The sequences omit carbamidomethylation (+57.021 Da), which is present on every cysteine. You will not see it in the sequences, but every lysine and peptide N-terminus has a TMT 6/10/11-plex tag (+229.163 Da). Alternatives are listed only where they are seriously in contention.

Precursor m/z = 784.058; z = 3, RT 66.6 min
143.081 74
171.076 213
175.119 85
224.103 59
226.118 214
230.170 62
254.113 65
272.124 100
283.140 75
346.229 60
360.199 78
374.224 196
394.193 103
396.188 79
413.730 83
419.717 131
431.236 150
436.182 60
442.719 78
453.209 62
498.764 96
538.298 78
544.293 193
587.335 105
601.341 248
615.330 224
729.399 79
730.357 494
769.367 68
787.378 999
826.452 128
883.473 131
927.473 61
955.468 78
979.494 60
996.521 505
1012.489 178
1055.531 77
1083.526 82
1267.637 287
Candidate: GSP(+15.99)GADGPAGAP(+15.99)GTP(+15.99)GPQGIAGQR
Confidence: 75%
Assignments: 175.119 [y1]; 360.199 [y3]; 431.236 [y4]; 601.341 [y6]; 729.399 [y7]; 826.452 [y8]; 413.730 [y8(2+)]; 883.473 [y9]; 996.521 [y10]; 498.764 [y10(2+)]; 1267.637 [y13]; 374.224 [b2]; 544.293 [b4]; 615.330 [b5]; 730.357 [b6]; 787.378 [b7]; 955.468 [b9]; 1012.489 [b10]; 1083.526 [b11]; 979.494 [y10-17]; 769.367 [b7-18]; 346.229 [a2]; 587.335 [a5]; 927.473 [a9]; 1055.531 [a11]; 143.081 [int P(+15.99)G-28]; 171.076 [int P(+15.99)G]; 226.118 [int PQ]; 254.113 [int P(+15.99)GT-18]; 272.124 [int P(+15.99)GT]; 283.140 [int GPQ]; 396.188 [int P(+15.99)GPQ]; 453.209 [int P(+15.99)GPQG]; 230.170 [intact tag]

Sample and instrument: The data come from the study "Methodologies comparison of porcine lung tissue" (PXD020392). Sample from Sus scrofa domesticus. Recorded for this sample: material: lung tissue; tmt mix: control and hydrogen sulfide inhalation lung samples; fraction: fraction 4. The protease here was trypsin. These are HCD spectra acquired on Orbitrap Fusion Lumos.